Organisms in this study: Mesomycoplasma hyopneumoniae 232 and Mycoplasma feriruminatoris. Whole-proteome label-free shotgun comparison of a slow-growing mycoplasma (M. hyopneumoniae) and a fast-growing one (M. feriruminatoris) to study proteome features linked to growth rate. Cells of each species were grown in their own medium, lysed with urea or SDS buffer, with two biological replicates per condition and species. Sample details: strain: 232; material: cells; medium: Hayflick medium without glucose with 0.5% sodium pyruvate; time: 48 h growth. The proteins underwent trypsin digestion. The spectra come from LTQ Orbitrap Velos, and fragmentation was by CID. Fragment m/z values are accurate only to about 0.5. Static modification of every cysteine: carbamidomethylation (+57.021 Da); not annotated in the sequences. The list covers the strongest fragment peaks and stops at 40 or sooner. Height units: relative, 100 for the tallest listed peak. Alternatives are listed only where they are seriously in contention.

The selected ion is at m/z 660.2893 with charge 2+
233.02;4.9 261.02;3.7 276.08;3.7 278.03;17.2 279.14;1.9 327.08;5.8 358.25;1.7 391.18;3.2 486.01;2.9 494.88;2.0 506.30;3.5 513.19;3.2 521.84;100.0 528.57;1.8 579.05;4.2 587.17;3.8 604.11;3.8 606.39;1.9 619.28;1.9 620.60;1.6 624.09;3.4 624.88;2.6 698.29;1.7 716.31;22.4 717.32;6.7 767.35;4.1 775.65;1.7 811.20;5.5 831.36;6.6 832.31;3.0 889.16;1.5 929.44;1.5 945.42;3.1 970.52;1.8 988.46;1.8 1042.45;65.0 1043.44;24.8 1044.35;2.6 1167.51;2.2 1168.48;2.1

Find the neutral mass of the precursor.
Computed: 1318.564 Da. Method: (m/z − 1.00728) × 2.

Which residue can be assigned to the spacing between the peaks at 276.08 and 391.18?
The distance between the peaks is 115.10, which fits the residue mass of aspartate (D), 115.03.

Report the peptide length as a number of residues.
The peptide is 11 residues long.

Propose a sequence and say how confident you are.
{"YNPNDPLDDEK": "99%"}

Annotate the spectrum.
276.08,y(2)
391.18,y(3)
506.30,y(4)
716.31,y(6)
831.36,y(7)
945.42,y(8)
1042.45,y(9)
521.84,y(9) 2+
278.03,b(2)
604.11,b(5)
929.44,b(8)
698.29,y(6)-H2O
261.02,b(2)-NH3
587.17,b(5)-NH3
717.32,y(6) M+1
832.31,y(7) M+1
1043.44,y(9) M+1

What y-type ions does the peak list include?
y2, y3, y4, y6, y7, y8 and y9.

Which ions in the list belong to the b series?
b2, b5 and b8.

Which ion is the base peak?
It is y(9) 2+ at m/z 521.84: the last 9 residues (PNDPLDDEK), charge 2+.